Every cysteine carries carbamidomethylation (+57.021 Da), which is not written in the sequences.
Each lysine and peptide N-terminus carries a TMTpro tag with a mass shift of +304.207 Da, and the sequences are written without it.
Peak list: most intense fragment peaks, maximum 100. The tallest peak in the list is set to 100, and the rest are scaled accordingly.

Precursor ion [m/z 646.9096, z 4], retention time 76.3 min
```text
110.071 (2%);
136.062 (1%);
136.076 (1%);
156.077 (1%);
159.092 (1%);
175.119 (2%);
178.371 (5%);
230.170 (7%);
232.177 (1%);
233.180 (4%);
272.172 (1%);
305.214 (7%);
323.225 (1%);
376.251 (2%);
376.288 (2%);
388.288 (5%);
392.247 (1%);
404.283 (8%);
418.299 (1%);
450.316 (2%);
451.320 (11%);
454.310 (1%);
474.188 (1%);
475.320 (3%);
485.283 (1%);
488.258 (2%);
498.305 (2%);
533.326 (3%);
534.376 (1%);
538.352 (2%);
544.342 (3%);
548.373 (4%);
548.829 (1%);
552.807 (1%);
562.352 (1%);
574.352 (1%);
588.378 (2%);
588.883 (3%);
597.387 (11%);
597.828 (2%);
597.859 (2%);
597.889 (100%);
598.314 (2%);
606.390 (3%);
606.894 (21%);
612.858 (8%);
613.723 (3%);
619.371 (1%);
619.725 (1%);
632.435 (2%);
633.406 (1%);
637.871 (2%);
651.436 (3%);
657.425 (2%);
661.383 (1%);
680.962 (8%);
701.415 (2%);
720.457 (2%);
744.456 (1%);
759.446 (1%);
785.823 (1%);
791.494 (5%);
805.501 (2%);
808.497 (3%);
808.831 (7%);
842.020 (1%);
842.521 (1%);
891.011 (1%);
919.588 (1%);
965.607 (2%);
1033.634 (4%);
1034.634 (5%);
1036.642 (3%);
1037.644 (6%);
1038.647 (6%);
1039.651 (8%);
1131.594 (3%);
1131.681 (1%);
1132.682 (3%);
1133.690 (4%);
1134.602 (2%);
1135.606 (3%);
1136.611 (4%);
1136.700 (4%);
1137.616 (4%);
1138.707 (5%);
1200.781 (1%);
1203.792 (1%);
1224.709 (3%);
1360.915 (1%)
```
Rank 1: KEETQPPVALKK
Confidence: 0.90
Runners-up: none in contention
PTMs: only the fixed ones | Calculated mass: 2583.6106 Da | Error: -0.5 ppm | Bond coverage: 6 of 11 | Protein: SERPINE1 mRNA-binding protein 1 (Serbp1, Q9CY58) | Location: 92-103 | Taxon: Mus musculus | Neutral mass: 2583.609 Da
Ions assigned: {"y1": 451.32, "y4++": 534.38, "y6++": 632.44, "y7": 1360.92, "y7++": 680.96, "y7+++": 454.31, "b3++": 498.31, "b4++": 548.83, "b5": 1224.71, "b5++": 612.86, "b6++": 661.38, "b8++": 759.45, "cleaved tag": 305.21}

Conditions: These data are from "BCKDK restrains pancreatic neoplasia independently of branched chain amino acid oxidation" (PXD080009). Taxonomy: Mus musculus. Experimental condition: material: pancreas tissue; extract: phosphopeptide enrichment (Fe-NTA). Enzyme used for proteolysis: trypsin. The instrument was Orbitrap Fusion Lumos, and the fragmentation method was HCD.